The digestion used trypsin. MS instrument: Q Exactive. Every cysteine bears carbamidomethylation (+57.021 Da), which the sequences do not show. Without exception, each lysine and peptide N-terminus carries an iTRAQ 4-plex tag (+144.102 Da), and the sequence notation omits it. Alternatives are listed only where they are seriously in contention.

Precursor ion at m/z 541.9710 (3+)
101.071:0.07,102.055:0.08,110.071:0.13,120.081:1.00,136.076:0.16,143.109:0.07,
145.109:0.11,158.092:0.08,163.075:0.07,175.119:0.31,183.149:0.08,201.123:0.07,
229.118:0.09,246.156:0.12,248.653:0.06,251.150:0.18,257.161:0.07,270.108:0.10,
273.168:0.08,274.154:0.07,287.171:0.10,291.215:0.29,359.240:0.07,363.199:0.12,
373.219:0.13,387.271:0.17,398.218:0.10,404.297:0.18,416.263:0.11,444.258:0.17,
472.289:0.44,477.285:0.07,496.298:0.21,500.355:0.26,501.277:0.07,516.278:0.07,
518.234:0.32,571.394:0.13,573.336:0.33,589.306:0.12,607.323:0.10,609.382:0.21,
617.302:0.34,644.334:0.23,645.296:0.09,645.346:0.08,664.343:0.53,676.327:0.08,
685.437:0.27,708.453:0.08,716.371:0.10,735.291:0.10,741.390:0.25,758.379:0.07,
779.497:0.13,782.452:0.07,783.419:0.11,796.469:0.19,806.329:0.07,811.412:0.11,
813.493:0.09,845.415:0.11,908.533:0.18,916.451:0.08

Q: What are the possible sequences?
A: DGSNVVEAVLHLAR (0.99)

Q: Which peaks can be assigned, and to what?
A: 102.055 is E immonium, 110.071 is H immonium, 145.109 is whole tag, 158.092 is y1-NH3, 175.119 is y1, 246.156 is y2, 248.653 is y4++, 359.240 is y3, 496.298 is y4, 518.234 is b4, 589.306 is a5, 609.382 is y5, 617.302 is b5, 708.453 is y6, 716.371 is b6, 779.497 is y7, 845.415 is b7, 908.533 is y8, 916.451 is b8
Probable second peptide in the scan: LGEYGFQNALIVR [z=3] - 387.271 is y3, 444.258 is b3, 500.355 is y4, 571.394 is y5, 607.323 is b4, 664.343 is b5, 685.437 is y6, 811.412 is b6, 813.493 is y7